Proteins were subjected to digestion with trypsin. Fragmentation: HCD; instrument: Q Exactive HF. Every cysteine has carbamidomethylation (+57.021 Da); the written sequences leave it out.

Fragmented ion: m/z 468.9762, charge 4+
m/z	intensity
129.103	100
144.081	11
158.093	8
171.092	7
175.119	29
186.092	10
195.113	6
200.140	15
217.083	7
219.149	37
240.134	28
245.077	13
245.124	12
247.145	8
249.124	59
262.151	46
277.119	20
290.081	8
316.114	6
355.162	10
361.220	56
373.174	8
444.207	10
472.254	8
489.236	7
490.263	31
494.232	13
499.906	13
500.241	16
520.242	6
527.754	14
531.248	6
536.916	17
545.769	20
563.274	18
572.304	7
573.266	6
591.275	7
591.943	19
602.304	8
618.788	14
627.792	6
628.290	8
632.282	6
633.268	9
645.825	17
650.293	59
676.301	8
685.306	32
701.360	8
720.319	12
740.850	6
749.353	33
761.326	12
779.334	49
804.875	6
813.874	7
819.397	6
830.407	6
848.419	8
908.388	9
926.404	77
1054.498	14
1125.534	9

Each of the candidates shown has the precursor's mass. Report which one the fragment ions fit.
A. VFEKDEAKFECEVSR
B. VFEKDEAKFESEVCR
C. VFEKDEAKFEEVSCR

A = VFEKDEAKFECEVSR.

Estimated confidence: 99%
Fragment assignments: 175.119 y1+; 262.151 y2+; 361.220 y3+; 490.263 y4+; 650.293 y5+; 779.334 y6+; 926.404 y7+; 1054.498 y8+; 527.754 y8++; 1125.534 y9+; 563.274 y9++; 627.792 y10++; 685.306 y11++; 749.353 y12++; 499.906 y12+++; 813.874 y13++; 591.943 y14+++; 444.207 y14++++; 247.145 b2+; 819.397 b7+; 158.093 y1-NH3+; 245.124 y2-NH3+; 472.254 y4-H2O+; 632.282 y5-H2O+; 633.268 y5-NH3+; 761.326 y6-H2O+; 908.388 y7-H2O+; 618.788 y10-H2O++; 676.301 y11-H2O++; 804.875 y13-H2O++; 219.149 a2+; 200.140 internal-AK; 217.083 internal-DE-CO; 245.077 internal-DE; 249.124 internal-FE-CO; 277.119 internal-FE; 290.081 internal-EC; 316.114 internal-DEA; 355.162 internal-EKD-H2O; 373.174 internal-EKD; 520.242 internal-FEKD; 500.241 y12+++ isotope; 628.290 y10++ isotope